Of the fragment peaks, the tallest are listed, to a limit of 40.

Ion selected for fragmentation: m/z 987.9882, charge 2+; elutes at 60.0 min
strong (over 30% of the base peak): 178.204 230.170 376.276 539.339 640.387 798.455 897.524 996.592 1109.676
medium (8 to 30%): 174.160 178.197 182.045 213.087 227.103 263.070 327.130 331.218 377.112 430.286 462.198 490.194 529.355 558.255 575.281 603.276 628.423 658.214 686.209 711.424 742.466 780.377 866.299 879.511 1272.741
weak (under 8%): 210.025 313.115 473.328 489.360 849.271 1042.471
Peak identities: y1 (376.276), y2 (539.339), y3 (640.387), y4 (711.424), y5 (798.455), y6 (897.524), y7 (996.592), y8 (1109.676), y9 (1272.741), b2 (263.070), b3 (377.112), b7 (866.299), y6-H2O (879.511), b3-CH4SO (313.115), b6-NH3 (686.209), b7-NH3 (849.271), int(PD) (213.087), int(NPD) (327.130), int(PDNY) (490.194), int(PDNYL) (603.276), whole tag (230.170)
Possible sequences: {"DM(ox)NPDNYLVVSATYK(tmt)": 0.99}
Modified residues: oxidation on M2 and a TMT 6/10/11-plex tag on K15; Formula: C84[13C]4H136N19[15N]O29S; Precursor error: +0.6 ppm; Matched intensity: 69%; Cleavages seen: 11 of 14; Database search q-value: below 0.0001; Source protein: Growth arrest-specific protein 2 (Gas2, P11862); Residues: 294-308; Taxon: Mus musculus

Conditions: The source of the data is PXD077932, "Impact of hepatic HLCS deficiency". Organism of origin: Mus musculus. Protease for the digest: trypsin. Which instrument and fragmentation? Orbitrap Fusion Lumos and HCD.